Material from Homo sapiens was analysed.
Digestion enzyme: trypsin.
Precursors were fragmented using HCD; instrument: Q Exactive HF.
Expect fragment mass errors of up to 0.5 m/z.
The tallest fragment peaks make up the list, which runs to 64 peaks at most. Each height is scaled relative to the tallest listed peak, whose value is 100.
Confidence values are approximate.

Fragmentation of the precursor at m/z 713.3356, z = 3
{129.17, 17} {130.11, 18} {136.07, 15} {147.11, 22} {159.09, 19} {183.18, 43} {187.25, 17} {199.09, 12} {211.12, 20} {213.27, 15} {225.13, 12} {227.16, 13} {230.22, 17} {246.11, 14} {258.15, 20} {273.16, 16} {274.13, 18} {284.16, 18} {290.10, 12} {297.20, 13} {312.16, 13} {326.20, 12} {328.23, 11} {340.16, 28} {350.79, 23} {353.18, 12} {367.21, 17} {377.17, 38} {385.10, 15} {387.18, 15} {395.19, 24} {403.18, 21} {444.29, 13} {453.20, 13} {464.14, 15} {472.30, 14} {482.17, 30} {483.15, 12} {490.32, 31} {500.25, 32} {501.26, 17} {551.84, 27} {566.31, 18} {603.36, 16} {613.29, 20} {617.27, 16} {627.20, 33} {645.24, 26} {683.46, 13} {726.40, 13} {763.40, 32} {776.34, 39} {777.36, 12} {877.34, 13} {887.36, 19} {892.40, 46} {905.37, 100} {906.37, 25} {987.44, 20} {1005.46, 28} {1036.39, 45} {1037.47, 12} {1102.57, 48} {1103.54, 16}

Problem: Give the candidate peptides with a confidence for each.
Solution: SGLHSYMEMPLEC(+57.02)ILTEK (prob. 0.99)

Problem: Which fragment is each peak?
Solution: y1 = 147.11; y3 = 377.17; y4 = 490.32; y5 = 603.36; y6 = 763.40; y7 = 892.40; y8 = 1005.46; y9 = 1102.57; y9 2+ = 551.84; b3 = 258.15; b4 = 395.19; b5 = 482.17; b6 = 645.24; b7 = 776.34; b8 = 905.37; b8 2+ = 453.20; b9 = 1036.39; y1-NH3 = 130.11; y4-H2O = 472.30; b8-H2O = 887.36; a3 = 230.22; a4 = 367.21; a8 = 877.34; y10 2+ or a6 = 617.27; b17-H2O 2+ or y8-H2O = 987.44; Y immonium = 136.07; b5 isotope = 483.15; b7 isotope = 777.36; b8 isotope = 906.37; b9 isotope = 1037.47; y9 isotope = 1103.54

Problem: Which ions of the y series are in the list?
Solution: y1, y3, y4, y5, y6, y7, y8 and y9.

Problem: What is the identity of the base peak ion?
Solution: mz=905.37; ion=b8; description=the first 8 residues (SGLHSYME), charge 1+